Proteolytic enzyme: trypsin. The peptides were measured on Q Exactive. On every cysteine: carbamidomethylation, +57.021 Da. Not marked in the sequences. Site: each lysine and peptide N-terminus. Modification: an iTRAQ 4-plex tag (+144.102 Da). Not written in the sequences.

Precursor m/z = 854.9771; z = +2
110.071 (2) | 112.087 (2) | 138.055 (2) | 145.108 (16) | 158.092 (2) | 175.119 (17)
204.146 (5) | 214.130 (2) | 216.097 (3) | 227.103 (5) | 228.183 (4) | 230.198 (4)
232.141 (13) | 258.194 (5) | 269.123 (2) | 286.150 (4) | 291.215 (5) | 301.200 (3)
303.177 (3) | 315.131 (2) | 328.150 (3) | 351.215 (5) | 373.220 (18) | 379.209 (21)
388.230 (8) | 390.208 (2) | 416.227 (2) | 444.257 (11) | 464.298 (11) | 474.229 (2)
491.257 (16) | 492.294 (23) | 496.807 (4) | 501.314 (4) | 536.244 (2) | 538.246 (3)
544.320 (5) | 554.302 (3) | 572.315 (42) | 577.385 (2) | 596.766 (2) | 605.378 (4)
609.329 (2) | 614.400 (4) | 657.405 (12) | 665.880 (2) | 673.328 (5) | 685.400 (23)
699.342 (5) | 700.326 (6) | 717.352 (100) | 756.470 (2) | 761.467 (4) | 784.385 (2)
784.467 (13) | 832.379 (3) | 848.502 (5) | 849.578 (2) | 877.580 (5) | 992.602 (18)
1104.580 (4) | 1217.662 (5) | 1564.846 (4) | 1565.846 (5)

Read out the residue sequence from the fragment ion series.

Neutral precursor mass: 1707.940 Da, from m/z 854.9771 at charge 2+.

From a start of water plus a proton (19.018), the y ions read from the C-terminal end:
y1 175.119: +156.101 = R
y2 303.177: +128.058 = Q
y3 390.208: +87.031 = S
y4 491.257: +101.049 = T
y6 717.352: +226.095 = a gap that may be E + P (this step gives no order)
y7 832.379: +115.027 = D
y8 1104.580: +272.201 = K(+144.10)
y9 1217.662: +113.082 = L/I
MH+ - last y ion: 491.28 = a gap that this step does not resolve

b ladder, read from the N-terminal end, beginning with a proton (1.007):
b1 232.141: +231.134 = S with the terminal +144.10
b2 379.209: +147.068 = F
b3 492.294: +113.085 = L/I
b4 605.378: +113.084 = L/I
b5 877.580: +272.202 = K(+144.10)
b6 992.602: +115.022 = D

Combined: SFLLKD[gap 226.095]TSQR. These steps give only the mass of each gap. L = Leu or Ile.

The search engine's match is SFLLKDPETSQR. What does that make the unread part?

226.095 = PE (calculated 226.095)
Whole peptide: calculated 1707.940 Da, measured 1707.940.

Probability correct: 99%
Marked peaks:
* 175.12 = y1
* 303.18 = y2
* 390.21 = y3
* 491.26 = y4
* 717.35 = y6
* 832.38 = y7
* 1104.58 = y8
* 1217.66 = y9
* 609.33 = y9^2
* 665.88 = y10^2
* 232.14 = b1
* 379.21 = b2
* 492.29 = b3
* 605.38 = b4
* 877.58 = b5
* 992.60 = b6
* 496.81 = b6^2
* 158.09 = y1-17
* 286.15 = y2-17
* 474.23 = y4-17
* 699.34 = y6-18
* 700.33 = y6-17
* 204.15 = a1
* 351.22 = a2
* 464.30 = a3
* 577.39 = a4
* 849.58 = a5
* 216.10 = internal SQ
* 227.10 = internal PE
* 328.15 = internal PET
* 388.23 = internal KD
* 501.31 = internal LKD
* 614.40 = internal LLKD
* 112.09 = imm(R-17)
* 145.11 = cleaved tag